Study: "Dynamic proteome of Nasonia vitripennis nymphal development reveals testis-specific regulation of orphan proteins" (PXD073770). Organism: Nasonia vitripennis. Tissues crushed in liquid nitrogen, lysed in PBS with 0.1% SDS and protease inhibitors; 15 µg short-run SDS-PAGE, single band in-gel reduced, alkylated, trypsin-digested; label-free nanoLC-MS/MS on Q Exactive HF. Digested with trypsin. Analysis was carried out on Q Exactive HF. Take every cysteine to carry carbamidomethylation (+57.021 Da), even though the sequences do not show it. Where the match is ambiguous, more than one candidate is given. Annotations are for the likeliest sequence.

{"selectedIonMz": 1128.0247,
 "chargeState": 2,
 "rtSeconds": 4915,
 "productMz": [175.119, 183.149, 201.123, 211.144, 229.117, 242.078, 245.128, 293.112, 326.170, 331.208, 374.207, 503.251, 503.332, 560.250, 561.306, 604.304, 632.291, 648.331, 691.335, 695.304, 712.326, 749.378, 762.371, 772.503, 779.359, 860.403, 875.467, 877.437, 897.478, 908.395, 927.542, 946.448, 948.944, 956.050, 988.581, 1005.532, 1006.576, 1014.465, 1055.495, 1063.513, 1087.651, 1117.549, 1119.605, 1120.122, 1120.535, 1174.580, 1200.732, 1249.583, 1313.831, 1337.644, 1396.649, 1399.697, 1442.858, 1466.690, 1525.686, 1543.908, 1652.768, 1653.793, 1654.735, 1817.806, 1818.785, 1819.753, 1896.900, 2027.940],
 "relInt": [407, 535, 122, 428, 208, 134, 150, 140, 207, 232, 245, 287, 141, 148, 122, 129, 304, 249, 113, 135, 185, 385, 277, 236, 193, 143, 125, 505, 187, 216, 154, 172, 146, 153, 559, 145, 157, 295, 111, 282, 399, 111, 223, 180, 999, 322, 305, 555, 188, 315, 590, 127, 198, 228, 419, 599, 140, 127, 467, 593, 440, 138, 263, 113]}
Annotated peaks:
175.119  y1+ +R
604.304  y5+
691.335  y6+ +S
762.371  y7+ +A
875.467  y8+ +I
1117.549  y11+ +GNA
1174.580  y12+ +G
1337.644  y13+ +Y
1466.690  y14+ +E
1652.768  y15+ +W
1896.900  y17+ +PF
948.944  y17++
242.078  b3-H2O+
Hits:
#1 DGSVPFWEYGGNAIASSENVR [99%]
Mods: none
Calculated monoisotopic mass: 2254.0291 Da
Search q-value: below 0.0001
Source protein: L-type lectin-like domain-containing protein (A0A7M7QLK1)
Protein positions: 47-67
Protein's organism: Nasonia vitripennis
Residues whose order the peaks leave open: D1-V4, P5-F6, G11-A13, S17-V20